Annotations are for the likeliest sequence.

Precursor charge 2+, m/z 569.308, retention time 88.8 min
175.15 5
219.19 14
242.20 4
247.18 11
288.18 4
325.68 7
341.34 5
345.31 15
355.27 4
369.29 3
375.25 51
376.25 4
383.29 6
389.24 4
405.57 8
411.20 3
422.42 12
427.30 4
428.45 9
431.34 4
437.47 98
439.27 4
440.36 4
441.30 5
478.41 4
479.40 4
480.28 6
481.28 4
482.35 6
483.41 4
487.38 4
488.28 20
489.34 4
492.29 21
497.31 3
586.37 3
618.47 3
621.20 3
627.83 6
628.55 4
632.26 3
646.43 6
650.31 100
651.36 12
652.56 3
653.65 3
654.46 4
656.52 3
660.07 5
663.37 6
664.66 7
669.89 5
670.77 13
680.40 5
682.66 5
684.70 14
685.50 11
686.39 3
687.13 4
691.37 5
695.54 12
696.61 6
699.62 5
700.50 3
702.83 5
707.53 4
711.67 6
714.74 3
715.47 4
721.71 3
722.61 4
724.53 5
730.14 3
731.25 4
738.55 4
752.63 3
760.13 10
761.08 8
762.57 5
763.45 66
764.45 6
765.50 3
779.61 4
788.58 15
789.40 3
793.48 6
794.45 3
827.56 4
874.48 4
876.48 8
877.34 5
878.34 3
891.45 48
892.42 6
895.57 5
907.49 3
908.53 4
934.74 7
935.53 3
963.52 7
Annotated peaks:
  175.15 y1
  219.19 a2
  247.18 b2
  288.18 y2
  345.31 y3
  375.25 b3
  376.25 b3 13C
  437.47 y8-18^2+
  488.28 b4
  489.34 b4 13C
  492.29 y4
  646.43 b6
  650.31 y6
  651.36 y6 13C
  763.45 y7
  764.45 y7 13C
  793.48 b7
  794.45 b7 13C
  874.48 y8-17
  891.45 y8
  892.42 y8 13C
  963.52 b9
Peptide candidates: {"FVQISAM(+15.99)GLR": "99%"}
Modified residues: oxidation on M7; Molecular formula: C50H84N14O14S; Calculated monoisotopic mass: 1136.6012 Da; Bonds covered: 7 of 9; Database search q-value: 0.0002; Species: Bdellovibrio bacteriovorus; Measured neutral mass: 1136.601 Da; Order not shown by the fragments: F1-V2, S5-A6

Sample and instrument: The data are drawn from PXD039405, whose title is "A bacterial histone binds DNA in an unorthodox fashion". The sample: organism: Bdellovibrio bacteriovorus; material: cells; extract: sucrose gradient top fraction (soluble cytosolic proteins); method: LTQ Orbitrap Velos, CID, 120 min stepped gradient. Digestion: trypsin. The method of fragmentation was CID. Fragment m/z values are accurate only to about 0.5.